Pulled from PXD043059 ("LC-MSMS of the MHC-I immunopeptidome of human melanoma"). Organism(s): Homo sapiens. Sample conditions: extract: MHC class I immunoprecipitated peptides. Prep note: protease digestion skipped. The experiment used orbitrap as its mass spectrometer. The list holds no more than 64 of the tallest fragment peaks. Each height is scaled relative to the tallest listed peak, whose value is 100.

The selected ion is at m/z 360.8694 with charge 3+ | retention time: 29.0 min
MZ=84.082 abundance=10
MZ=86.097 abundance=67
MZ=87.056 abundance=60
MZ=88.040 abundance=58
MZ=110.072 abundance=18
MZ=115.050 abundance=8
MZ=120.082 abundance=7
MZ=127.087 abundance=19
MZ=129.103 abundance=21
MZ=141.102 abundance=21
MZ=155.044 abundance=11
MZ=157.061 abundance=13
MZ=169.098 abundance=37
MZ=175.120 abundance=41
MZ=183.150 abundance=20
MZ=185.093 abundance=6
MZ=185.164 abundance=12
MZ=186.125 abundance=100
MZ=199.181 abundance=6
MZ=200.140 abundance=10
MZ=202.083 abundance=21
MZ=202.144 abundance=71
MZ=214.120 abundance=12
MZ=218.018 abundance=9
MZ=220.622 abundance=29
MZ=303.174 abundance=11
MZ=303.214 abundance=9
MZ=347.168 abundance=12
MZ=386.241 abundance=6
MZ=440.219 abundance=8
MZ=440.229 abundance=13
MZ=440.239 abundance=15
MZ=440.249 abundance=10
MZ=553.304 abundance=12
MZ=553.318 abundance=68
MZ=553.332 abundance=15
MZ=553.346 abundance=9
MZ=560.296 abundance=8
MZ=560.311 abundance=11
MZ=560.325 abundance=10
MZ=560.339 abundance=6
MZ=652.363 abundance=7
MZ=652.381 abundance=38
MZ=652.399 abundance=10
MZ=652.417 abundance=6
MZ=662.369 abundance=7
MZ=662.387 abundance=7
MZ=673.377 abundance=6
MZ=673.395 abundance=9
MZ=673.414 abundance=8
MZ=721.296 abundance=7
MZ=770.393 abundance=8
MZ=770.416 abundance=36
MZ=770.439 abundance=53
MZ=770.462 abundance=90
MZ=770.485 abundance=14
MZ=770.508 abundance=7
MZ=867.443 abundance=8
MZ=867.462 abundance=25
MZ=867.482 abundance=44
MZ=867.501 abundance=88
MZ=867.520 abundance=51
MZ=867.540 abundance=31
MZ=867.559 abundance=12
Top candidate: NSNLVLHQR (confidence 0.90); NSNLVIHQR (confidence 0.10)
PTMs: none
Chemical formula: C45H77N17O14
Precursor error: +2.6 ppm
Share of listed intensity explained: 25%
Stretches of unproven order: N1-S2, N3-L4
Assigned peaks for the first candidate:
- 86.10: immonium L/I
- 87.06: a1
- 110.07: immonium H
- 175.12: y1
- 202.08: b2
- 220.62: y3(2+)
- 303.17: y2
- 440.24: y3
- 553.32: y4
- 652.38: y5